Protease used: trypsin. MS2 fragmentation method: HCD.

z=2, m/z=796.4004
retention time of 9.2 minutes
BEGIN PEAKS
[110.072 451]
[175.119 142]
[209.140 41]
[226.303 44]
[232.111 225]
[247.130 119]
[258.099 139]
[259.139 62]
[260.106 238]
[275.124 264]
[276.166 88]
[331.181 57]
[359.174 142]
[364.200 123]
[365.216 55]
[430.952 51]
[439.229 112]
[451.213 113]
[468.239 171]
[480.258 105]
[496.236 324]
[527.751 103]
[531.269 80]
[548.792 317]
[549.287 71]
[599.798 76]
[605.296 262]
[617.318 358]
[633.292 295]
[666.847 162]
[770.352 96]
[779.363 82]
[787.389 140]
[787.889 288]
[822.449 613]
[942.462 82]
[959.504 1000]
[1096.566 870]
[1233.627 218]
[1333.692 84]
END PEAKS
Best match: C(cam)VVHHHGQVVYTR
Confidence: secure
Elemental formula: C69H106N24O18S | Calculated monoisotopic mass: 1590.7838 Da | Cleavages seen: 9 of 12 | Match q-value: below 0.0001 | Observed mass: 1590.786 Da | Stretches of unproven order: C1-V2, G7-V9
Fragment annotation:
* 175.119 = y1
* 276.166 = y2
* 439.229 = y3
* 822.449 = y7
* 959.504 = y8
* 480.258 = y8++
* 1096.566 = y9
* 548.792 = y9++
* 1233.627 = y10
* 617.318 = y10++
* 666.847 = y11++
* 260.106 = b2
* 359.174 = b3
* 496.236 = b4
* 633.292 = b5
* 770.352 = b6
* 527.751 = b9++
* 259.139 = y2-NH3
* 232.111 = a2
* 331.181 = a3
* 468.239 = a4
* 605.296 = a5
* 787.389 = p-H2O++
* 787.889 = p-NH3++
* 247.130 = internal HH-CO
* 275.124 = internal HH
* 110.072 = imm(H)